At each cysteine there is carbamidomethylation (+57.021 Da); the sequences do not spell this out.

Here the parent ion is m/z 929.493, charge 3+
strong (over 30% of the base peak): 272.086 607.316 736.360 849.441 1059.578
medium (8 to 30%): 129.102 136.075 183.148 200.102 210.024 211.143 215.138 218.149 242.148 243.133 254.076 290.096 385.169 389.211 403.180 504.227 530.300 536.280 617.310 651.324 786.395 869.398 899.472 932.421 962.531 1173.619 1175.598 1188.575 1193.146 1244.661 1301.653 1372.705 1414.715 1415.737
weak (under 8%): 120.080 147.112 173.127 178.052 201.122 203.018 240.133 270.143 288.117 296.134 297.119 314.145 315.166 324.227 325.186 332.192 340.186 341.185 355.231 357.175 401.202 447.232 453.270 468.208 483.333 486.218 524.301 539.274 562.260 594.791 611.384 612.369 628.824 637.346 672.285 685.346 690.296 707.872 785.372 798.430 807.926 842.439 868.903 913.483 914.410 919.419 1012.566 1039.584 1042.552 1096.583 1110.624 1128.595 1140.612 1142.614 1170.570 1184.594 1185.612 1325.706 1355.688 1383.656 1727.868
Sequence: DSSITGELEKQLLQANPILEAFGNAK
Assignment confidence: 99%
Modified residues: none | Share of listed intensity explained: 71% | Backbone bonds with an ion: 20 of 25 | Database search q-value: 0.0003 | Protein match: Myosin-11 (Myh11, O08638) | Taxon: Mus musculus | Neutral mass: 2785.457 Da | Residues the ladder does not order: D1-S3, G6-E7, L8-E9, K10-Q11
Explained peaks: 147.112: y1, 218.149: y2, 332.192: y3, 389.211: y4, 536.280: y5, 607.316: y6, 736.360: y7, 849.441: y8, 962.531: y9, 1059.578: y10, 530.300: y10 2+, 1173.619: y11, 1244.661: y12, 1372.705: y13, 290.096: b3, 403.180: b4, 504.227: b5, 690.296: b7, 932.421: b9, 1188.575: b11, 594.791: b11 2+, 1301.653: b12, 651.324: b12 2+, 707.872: b13 2+, 1727.868: b16, 129.102: y1-H2O, 201.122: y2-NH3, 315.166: y3-NH3, 1042.552: y10-NH3, 1355.688: y13-NH3, 272.086: b3-H2O, 385.169: b4-H2O, 486.218: b5-H2O, 672.285: b7-H2O, 785.372: b8-H2O, 914.410: b9-H2O, 1170.570: b11-H2O, 183.148: internal PI-CO, 200.102: internal QA, 211.143: internal PI, 215.138: internal IT, 242.148: internal QL, 243.133: internal EL, 288.117: internal TGE, 314.145: internal QAN, 324.227: internal PIL, 325.186: internal NPI, 355.231: internal QLL, 401.202: internal ITGE, 453.270: internal PILE, 524.301: internal PILEA, 120.080: imm. F

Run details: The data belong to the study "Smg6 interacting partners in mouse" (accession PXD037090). The sample originates from Mus musculus. Sample conditions: material: testis lysate; treatment: immunoprecipitation with anti-SMG7. Digestion: trypsin. Acquisition: HCD on LTQ Orbitrap Elite.